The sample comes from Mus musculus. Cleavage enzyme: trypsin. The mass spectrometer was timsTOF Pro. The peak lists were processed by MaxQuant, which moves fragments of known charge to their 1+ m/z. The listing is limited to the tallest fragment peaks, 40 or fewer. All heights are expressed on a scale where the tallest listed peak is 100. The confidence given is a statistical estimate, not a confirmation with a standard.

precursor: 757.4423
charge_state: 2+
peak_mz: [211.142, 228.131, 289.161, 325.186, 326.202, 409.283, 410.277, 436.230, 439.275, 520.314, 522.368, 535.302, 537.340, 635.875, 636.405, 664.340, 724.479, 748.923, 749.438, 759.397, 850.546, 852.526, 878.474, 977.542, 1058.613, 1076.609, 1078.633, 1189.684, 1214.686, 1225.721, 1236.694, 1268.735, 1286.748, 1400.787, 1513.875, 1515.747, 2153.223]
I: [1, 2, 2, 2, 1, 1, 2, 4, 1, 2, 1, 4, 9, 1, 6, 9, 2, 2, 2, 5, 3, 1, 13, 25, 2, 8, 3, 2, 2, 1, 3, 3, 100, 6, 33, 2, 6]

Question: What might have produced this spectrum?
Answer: LNPIVVK(hib)EVFNR (90%)

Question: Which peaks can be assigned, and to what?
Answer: 289.161 (y2) | 436.230 (y3) | 535.302 (y4) | 664.340 (y5) | 878.474 (y6) | 977.542 (y7) | 1076.609 (y8) | 1189.684 (y9) | 1286.748 (y10) | 1400.787 (y11) | 228.131 (b2) | 325.186 (b3) | 537.340 (b5) | 636.405 (b6) | 850.546 (b7) | 1225.721 (b10) | 1268.735 (y10-H2O) | 520.314 (b5-NH3) | 748.923 (parent-NH3^2) | 1513.875 (parent) | 211.142 (int. PI) | 409.283 (int. PIVV)

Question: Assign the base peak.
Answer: The ion y10 gives the peak at m/z 1286.748; it corresponds to the last 10 residues (PIVVKEVFNR), charge 1+.

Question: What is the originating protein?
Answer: Symplekin (Sympk, Q80X82), residues 913 to 924.